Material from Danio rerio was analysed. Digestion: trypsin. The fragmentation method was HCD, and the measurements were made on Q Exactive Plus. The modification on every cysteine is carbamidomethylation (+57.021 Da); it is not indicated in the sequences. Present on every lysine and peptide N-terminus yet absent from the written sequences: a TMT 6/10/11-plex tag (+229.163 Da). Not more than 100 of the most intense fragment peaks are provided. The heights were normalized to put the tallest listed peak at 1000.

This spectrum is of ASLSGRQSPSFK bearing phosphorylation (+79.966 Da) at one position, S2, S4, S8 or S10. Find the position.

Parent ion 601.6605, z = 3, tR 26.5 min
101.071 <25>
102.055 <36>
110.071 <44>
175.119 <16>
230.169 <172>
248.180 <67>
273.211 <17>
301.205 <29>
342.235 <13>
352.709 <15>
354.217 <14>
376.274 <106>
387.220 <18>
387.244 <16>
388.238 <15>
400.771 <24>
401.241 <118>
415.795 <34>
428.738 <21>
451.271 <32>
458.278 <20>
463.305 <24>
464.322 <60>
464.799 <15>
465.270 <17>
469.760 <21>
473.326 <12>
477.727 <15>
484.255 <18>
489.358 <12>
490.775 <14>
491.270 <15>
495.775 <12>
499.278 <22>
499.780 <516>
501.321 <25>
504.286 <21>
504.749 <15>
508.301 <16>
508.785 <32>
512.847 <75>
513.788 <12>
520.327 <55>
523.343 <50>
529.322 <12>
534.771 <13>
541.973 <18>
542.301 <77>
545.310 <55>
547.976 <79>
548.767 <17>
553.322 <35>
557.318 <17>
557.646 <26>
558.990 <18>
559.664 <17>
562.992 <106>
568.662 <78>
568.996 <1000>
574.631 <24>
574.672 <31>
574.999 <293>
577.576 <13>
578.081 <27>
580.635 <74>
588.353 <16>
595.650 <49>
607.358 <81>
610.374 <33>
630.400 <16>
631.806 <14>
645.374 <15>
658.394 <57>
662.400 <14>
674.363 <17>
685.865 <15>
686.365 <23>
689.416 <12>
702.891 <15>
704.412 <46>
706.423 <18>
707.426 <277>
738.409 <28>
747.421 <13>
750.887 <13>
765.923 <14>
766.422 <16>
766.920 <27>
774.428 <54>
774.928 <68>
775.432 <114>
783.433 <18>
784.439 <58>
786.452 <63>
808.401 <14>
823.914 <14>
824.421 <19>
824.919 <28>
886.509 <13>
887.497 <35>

The modified residue is S8: ASLSGRQS(+79.97)PSFK. Judged by b8^2 at 548.767, y3 at 610.374 and y4 at 707.426, the fit is to S8 and not to S10. Putting the modification on S8 matches b6^2 at 401.241, b7^2 at 465.270 and b4 at 588.353; putting it on S4 does not. Agreement with b6^2 at 401.241, b7^2 at 465.270 and b3 at 501.321 is found for S8 but not for S2.

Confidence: very likely, 90%
Peak identities:
mz,ion
101.071,immonium Q
230.169,tag ion
273.211,a1
301.205,b1
354.217,y4^2
376.274,y1
388.238,b2
401.241,b6^2
465.270,b7^2
473.326,a3
499.780,b8-H3PO4^2
501.321,b3
523.343,y2
548.767,b8^2
568.996,precursor-H3PO4^3
588.353,b4
595.650,precursor-H2O^3
610.374,y3
631.806,b10-H2O^2
645.374,b5
689.416,y4-H2O
702.891,y11-H3PO4^2
707.426,y4